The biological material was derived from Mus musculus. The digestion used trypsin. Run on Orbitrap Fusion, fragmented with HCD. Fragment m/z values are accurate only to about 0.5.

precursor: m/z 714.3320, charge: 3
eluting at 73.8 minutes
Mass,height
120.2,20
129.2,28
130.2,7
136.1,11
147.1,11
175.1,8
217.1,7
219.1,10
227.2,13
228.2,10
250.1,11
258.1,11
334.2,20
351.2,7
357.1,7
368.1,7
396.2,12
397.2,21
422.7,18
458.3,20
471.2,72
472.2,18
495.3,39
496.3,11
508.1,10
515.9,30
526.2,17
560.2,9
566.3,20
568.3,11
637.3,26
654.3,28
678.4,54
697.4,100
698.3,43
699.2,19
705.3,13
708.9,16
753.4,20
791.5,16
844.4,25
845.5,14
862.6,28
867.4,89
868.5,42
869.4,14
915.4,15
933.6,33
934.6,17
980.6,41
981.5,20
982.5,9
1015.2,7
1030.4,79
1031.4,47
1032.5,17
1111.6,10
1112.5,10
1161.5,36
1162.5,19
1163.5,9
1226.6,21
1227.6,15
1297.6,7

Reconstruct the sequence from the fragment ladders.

The uncharged mass of the precursor at m/z 714.3320 (3+) is 2139.974 Da.

y fragments, read from the C-terminus, starting with one water and one proton (19.018):
y1 147.1: +128.1 = K/Q
y2 250.1: +103.0 = C
y3 397.2: +147.1 = F
y4 526.2: +129.0 = E
y5 654.3: +128.1 = K/Q
y6 753.4: +99.1 = V
y7 867.4: +114.0 = N
y8 980.6: +113.2 = L/I
y9 1111.6: +131.0 = M
y10 1226.6: +115.0 = D
y11 1297.6: +71.0 = A
End of the y ladder to MH+: 843.4 = a gap (residues unknown)

b series, N-terminal residue first, counted from a proton (1.007):
b? 471.2: +470.2 = a gap (residues unknown)
b? 568.3: +97.1 = P
b? 697.4: +129.1 = E
b? 844.4: +147.0 = F
b? 915.4: +71.0 = A
b? 1030.4: +115.0 = D
b? 1161.5: +131.1 = M

That gives {470.2}PEFADMLNV(K/Q)EFC(K/Q); these steps do not settle the rest. L = Leu or Ile.

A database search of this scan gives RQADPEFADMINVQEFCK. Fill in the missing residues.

470.2: RQAD, 470.224 by calculation
The peptide's calculated mass is 2139.972 Da.

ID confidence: very high
Identified fragments: 697.4 b6; 867.4 y7; 1030.4 b9; 471.2 b4; 1031.4 b9 13C; 698.3 b6 13C; 868.5 y7 13C; 980.6 y8; 1161.5 b10; 515.9 b9++; 654.3 y5; 129.2 a1; 637.3 y5-NH3; 844.4 b7; 397.2 y3; 1226.6 y10; 753.4 y6; 981.5 y8 13C; 120.2 Imm-F; 458.3 b8++; 1162.5 b10 13C; 422.7 b7++; 472.2 b4 13C; 526.2 y4; 1227.6 y10 13C; 915.4 b8; 845.5 b7 13C; 250.1 y2; 568.3 b5; 147.1 y1; 1111.6 y9; 1297.6 y11; 368.1 y6-H2O++